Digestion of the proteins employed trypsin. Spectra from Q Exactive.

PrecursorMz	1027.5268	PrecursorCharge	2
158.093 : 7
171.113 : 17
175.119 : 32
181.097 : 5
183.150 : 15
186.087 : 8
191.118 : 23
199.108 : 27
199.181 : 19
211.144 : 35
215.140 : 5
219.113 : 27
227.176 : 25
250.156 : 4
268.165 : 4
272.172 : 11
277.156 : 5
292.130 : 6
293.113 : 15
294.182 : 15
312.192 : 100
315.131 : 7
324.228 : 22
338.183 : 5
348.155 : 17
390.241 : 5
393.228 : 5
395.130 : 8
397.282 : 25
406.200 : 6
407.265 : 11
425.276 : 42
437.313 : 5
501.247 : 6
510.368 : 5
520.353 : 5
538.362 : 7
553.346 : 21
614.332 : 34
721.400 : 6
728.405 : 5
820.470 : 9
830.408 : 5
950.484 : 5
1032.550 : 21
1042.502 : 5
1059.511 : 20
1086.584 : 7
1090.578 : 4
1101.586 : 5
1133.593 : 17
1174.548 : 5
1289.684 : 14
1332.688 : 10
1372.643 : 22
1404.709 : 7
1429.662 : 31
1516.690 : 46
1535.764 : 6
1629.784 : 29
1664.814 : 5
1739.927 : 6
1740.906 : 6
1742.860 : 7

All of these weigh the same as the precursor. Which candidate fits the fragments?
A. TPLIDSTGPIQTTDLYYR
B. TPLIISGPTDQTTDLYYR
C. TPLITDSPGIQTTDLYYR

Answer B: TPLIISGPTDQTTDLYYR. Matching the b and y ions to the spectrum gives 11 for A, 16 for B and 11 for C.

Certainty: very strong, 99%
Peak annotations: 175.119: y1, 338.183: y2, 501.247: y3, 614.332: y4, 830.408: y6, 1059.511: y8, 1174.548: y9, 1372.643: y11, 1429.662: y12, 1516.690: y13, 1629.784: y14, 1742.860: y15, 199.108: b2, 312.192: b3, 425.276: b4, 538.362: b5, 158.093: y1-NH3, 181.097: b2-H2O, 294.182: b3-H2O, 407.265: b4-H2O, 520.353: b5-H2O, 171.113: a2, 397.282: a4, 510.368: a5, 183.150: internal PL-CO, 199.181: internal LI-CO, 211.144: internal PL, 227.176: internal LI, 277.156: internal LY, 324.228: internal PLI, 437.313: internal PLII